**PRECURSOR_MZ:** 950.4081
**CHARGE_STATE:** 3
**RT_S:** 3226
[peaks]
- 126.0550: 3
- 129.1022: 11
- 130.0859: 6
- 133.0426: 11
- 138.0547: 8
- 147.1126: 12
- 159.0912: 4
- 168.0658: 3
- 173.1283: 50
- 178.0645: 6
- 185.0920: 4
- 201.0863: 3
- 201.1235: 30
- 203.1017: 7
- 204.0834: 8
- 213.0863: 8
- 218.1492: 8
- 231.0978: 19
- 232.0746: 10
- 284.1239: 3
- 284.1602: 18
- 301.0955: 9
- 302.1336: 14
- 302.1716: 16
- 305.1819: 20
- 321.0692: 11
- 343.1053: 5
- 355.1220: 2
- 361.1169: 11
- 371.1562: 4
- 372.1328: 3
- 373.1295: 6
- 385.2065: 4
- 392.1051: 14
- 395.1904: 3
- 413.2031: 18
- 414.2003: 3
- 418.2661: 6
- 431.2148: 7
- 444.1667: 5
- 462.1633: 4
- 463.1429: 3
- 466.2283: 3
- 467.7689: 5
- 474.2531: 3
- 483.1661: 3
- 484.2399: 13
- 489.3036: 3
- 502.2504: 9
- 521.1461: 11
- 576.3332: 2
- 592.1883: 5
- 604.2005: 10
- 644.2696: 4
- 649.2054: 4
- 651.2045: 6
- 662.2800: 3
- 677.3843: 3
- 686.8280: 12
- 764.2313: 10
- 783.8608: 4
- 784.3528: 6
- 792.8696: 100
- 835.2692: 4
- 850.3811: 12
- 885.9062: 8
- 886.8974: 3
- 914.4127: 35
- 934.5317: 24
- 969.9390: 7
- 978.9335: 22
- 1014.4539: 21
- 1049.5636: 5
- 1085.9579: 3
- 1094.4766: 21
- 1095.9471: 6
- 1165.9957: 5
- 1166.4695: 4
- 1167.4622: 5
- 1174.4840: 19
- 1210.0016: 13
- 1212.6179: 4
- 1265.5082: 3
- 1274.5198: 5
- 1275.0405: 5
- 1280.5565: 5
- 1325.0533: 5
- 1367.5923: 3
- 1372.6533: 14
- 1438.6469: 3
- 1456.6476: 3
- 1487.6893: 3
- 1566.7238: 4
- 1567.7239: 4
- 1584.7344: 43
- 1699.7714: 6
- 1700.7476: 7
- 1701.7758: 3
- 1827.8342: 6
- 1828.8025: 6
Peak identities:
m/z 147.11: y1 +K
m/z 218.15: y2 +A
m/z 305.18: y3 +S
m/z 418.27: y4 +L
m/z 489.30: y5 +A
m/z 576.33: y6 +S
m/z 677.38: y7 +T
m/z 934.53: y9 +TR
m/z 467.77: y9(2+)
m/z 1049.56: y10 +D
m/z 1212.62: y11 +Y
m/z 1372.65: y12 +C(cam)
m/z 686.83: y12(2+)
m/z 1487.69: y13 +D
m/z 1584.73: y14 +P
m/z 792.87: y14(2+)
m/z 1699.77: y15 +D
m/z 850.38: y15(2+)
m/z 885.91: y16(2+) +A
m/z 1827.83: y17 +G
m/z 914.41: y17(2+)
m/z 978.93: y18(2+) +E
m/z 1014.45: y19(2+) +A
m/z 1094.48: y20(2+) +C(cam)
m/z 1174.48: y21(2+) +C(cam)
m/z 1210.00: y22(2+) +A
m/z 1274.52: y23(2+) +E
m/z 1325.05: y24(2+) +T
m/z 201.12: b2 +SL
m/z 302.17: b3 +T
m/z 431.21: b4 +E
m/z 502.25: b5 +A
m/z 662.28: b6 +C(cam)
m/z 129.10: y1-H2O
m/z 130.09: y1-NH3
m/z 1566.72: y14-H2O
m/z 1567.72: y14-NH3
m/z 783.86: y14-H2O(2+)
m/z 784.35: y14-NH3(2+)
m/z 969.94: y18-H2O(2+)
m/z 1085.96: y20-NH3(2+)
m/z 1265.51: y23-H2O(2+)
m/z 284.16: b3-H2O
m/z 413.20: b4-H2O
m/z 484.24: b5-H2O
m/z 644.27: b6-H2O
m/z 173.13: a2
m/z 474.25: a5
m/z 185.09: int. DP-CO
m/z 201.09: int. EA
m/z 203.10: int. TE-CO
m/z 213.09: int. DP
m/z 231.10: int. TE
m/z 232.07: int. AC(cam)
m/z 284.12: int. ADP
m/z 302.13: int. TEA
m/z 321.07: int. C(cam)C(cam)
m/z 343.11: int. EAC(cam)-H2O
m/z 361.12: int. EAC(cam)
m/z 392.11: int. AC(cam)C(cam)
m/z 462.16: int. TEAC(cam)
m/z 463.14: int. AC(cam)C(cam)A
m/z 521.15: int. EAC(cam)C(cam)
m/z 651.20: int. PDC(cam)YD
m/z 133.04: immonium C(cam)
Proposed peptides:
* SLTEAC(cam)C(cam)AEGADPDC(cam)YDTRTSALSAK (prob. 99%)
Mods: carbamidomethylation on C6, carbamidomethylation on C7 and carbamidomethylation on C15 | Precursor error: +2.6 ppm | Matched intensity: 83% | Bond coverage: 23 of 25 | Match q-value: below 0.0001 | Peptide ends: one end was not made by the enzyme

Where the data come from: Sample: Homo sapiens. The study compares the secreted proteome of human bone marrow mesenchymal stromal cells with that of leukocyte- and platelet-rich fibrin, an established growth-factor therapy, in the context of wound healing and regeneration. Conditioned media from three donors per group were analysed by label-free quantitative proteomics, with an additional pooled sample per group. The sample: material: L-PRF conditioned medium; extract: conditioned medium, 3 kDa ultrafiltration. The protein sample was treated with trypsin for digestion. MS2 spectra: HCD, acquired on LTQ Orbitrap Elite.